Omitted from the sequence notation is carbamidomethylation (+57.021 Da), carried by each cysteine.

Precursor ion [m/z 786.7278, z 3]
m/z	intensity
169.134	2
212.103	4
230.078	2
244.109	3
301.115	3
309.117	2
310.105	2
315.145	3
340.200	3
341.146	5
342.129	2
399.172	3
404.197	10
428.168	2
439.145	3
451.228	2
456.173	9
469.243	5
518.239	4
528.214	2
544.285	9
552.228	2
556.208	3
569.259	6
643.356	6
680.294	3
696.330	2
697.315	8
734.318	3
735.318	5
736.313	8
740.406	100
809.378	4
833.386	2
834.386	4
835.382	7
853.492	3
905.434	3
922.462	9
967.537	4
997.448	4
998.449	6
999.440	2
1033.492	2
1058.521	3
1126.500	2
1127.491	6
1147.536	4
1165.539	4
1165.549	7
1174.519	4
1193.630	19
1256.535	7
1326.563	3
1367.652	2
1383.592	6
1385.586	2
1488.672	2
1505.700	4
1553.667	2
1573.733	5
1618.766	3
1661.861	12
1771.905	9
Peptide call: NPDEIQPNKEPENIPVGTNPR
Chance of being right: 0.99
PTMs: none; Explained intensity: 63%; Bond coverage: 10 of 20; Protein match: Antithrombin-III (serpinc1, Q8AYE3); Position in protein: 42-62; Organism: Danio rerio; Observed mass: 2357.162 Da
Peak annotations:
740.406	y7
1193.630	y11
1661.861	y15
1771.905	y16-H2O
456.173	b4
544.285	y5
697.315	b6
1165.549	b10
569.259	b5
643.356	y6
469.243	internal PNKE
341.146	internal PEN
212.103	b2
1147.536	b10-H2O
1505.700	b13
967.537	y9
439.145	b4-NH3
853.492	y8
1618.766	b14
340.200	internal PNK
680.294	b6-NH3
552.228	b5-NH3
1488.672	b13-NH3
342.129	internal PDE
696.330	b12²⁺
309.117	b3-H2O
310.105	b3-NH3

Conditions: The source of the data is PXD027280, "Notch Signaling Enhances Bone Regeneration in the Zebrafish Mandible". Taxonomy: Danio rerio. Homogenized mandible tissue protein (200 µg) digested by FASP with LysC and trypsin, C18 desalted; nanoUPLC 180 min reversed-phase gradient on Q Exactive HF, positive ESI, Top15 data-dependent HCD. Experimental condition: material: regenerating mandible tissue. Digest: trypsin. Tandem mass spectra were obtained on Q Exactive HF. Where isotope peaks gave a fragment's charge, it was converted to its singly charged m/z.